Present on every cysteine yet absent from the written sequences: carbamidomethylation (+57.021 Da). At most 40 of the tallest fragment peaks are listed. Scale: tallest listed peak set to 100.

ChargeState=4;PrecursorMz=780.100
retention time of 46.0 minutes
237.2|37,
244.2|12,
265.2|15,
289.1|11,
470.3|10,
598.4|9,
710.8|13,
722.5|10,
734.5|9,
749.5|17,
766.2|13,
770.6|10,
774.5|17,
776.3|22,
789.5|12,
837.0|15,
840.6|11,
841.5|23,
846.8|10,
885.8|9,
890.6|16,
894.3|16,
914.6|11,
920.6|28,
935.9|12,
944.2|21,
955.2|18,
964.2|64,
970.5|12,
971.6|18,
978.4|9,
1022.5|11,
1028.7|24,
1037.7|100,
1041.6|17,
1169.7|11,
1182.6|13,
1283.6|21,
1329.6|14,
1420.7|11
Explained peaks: 244.2 y2, 289.1 b2, 470.3 y4, 598.4 y5, 710.8 b14(2+), 774.5 b15(2+), 841.5 y7, 846.8 y23(3+), 970.5 y8, 971.6 y17(2+), 1022.5 b10-NH3, 1041.6 y9, 1169.7 y10, 1329.6 y11
ID: CQSGFTTAEGHGEGQIQCQAEGWKPEPK
Confidence: almost certain, 99%
Close rivals: none in contention
Modified residues: only the fixed ones; Molecular formula: C131H197N39O46S2; Share of listed intensity explained: 26%; Cleavages seen: 13 of 27; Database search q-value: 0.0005; Protein: Complement factor H isoform X1 (CFH, A0ABM5G969); Location: 485-512; Organism: Pogona vitticeps

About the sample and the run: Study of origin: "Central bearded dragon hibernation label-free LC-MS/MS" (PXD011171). Material from Pogona vitticeps was analysed. Proteins were subjected to digestion with trypsin. MS/MS acquired on Orbitrap Fusion Lumos. Expect fragment mass errors of up to 0.5 m/z.